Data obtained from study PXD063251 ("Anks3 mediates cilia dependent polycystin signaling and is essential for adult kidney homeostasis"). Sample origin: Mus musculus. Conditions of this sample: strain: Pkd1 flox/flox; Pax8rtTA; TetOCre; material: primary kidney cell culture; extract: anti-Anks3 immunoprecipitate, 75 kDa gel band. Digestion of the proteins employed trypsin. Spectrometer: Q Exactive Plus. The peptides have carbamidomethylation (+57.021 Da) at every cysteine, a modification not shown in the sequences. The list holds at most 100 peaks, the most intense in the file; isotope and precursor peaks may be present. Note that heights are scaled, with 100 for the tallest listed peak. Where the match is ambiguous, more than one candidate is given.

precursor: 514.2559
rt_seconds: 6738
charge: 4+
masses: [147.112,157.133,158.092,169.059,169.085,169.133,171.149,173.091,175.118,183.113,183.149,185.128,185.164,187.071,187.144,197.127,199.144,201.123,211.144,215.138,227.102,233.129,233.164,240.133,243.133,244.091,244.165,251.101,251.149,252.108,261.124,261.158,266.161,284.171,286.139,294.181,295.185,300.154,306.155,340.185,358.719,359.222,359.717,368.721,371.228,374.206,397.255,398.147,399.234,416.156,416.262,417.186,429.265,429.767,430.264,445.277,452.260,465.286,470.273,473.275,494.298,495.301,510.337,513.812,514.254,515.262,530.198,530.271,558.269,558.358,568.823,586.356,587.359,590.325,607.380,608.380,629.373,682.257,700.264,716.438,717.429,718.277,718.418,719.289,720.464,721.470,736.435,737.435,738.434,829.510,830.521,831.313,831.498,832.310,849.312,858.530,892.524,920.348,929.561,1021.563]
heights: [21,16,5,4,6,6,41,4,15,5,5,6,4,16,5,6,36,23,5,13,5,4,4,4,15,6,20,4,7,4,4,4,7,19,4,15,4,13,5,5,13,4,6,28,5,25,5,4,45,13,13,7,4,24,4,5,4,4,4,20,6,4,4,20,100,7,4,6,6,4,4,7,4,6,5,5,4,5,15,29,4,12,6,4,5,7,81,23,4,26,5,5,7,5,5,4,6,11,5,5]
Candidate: DYHNTSMALEGVPELLHK
Reliability: 0.99
Chemical formula: C90H140N24O29S
Error: +0.3 ppm
Share of listed intensity explained: 38%
Protein match: Ankyrin repeat domain-containing protein 13A (Ankrd13a, Q80UP5)
Position in protein: 98-115
Protein's organism: Mus musculus
Neutral mass: 2052.994 Da
Residues the ladder does not order: D1-H3, T5-S6, G11-V12, P13-E14
Explained peaks:
514.254 precursor^4+
736.435 y6
368.721 y6^2+
737.435 y6 13C
147.112 y1
284.171 y2
700.264 b6-H2O
300.154 internal LEG
416.156 b3
718.277 b6
920.348 b8
266.161 y2-H2O
590.325 internal PELLH
359.717 y6-H2O^2+
718.418 y6-H2O
892.524 y8
831.313 b7-H2O
832.310 b7-H2O 13C
340.185 internal PEL
1021.563 y9
397.255 y3
849.312 b7
286.139 internal EGV
398.147 b3-H2O
510.337 y4
738.434 y6 13C2
251.101 a2
530.198 b4